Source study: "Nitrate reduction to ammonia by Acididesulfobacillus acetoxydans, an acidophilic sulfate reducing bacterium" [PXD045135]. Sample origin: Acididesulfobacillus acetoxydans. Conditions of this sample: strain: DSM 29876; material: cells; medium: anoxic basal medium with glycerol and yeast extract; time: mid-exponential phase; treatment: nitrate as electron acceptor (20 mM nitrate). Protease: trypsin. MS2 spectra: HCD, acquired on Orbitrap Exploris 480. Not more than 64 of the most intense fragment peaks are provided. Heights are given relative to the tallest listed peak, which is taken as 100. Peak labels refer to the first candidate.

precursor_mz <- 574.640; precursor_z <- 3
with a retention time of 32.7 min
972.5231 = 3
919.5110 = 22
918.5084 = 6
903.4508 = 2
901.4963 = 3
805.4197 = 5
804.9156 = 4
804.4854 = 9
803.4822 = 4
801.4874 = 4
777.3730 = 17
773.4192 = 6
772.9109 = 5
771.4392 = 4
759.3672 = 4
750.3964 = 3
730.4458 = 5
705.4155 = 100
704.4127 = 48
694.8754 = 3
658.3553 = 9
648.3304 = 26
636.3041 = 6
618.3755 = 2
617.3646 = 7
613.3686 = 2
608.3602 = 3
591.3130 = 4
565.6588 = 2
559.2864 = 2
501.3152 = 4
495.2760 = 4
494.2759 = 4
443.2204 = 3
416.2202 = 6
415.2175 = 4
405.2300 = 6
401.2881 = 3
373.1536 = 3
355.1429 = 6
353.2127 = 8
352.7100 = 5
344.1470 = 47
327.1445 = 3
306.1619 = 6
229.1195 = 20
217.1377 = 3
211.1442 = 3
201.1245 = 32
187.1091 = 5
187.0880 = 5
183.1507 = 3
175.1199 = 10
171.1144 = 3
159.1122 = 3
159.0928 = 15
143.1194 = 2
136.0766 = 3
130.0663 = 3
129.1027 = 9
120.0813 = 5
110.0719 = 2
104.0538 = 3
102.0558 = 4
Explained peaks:
175.1199 → y1
401.2881 → y3
617.3646 → y5
730.4458 → y6
801.4874 → y7
804.9156 → y14 2+
171.1144 → b2
772.9109 → y14-CH4SO 2+
143.1194 → a2
104.0538 → Imm-M
773.4192 → y14-CH4SO 2+ isotope
805.4197 → y14 2+ isotope
Call: LGMQTM[+15.9949]DKAITDLLR
Certainty: 0.55
Also possible: LGM[+15.9949]QTMDKAITDLLR [0.35]
Too few site-determining ions to place the modification firmly.
Observed mass: 1720.898 Da
Probable co-eluting peptide: DLDVPIFATR [z=2] - b2 229.1195, b3 344.1470, y4 494.2759, y6 704.4127, y7 803.4822, y8 918.5084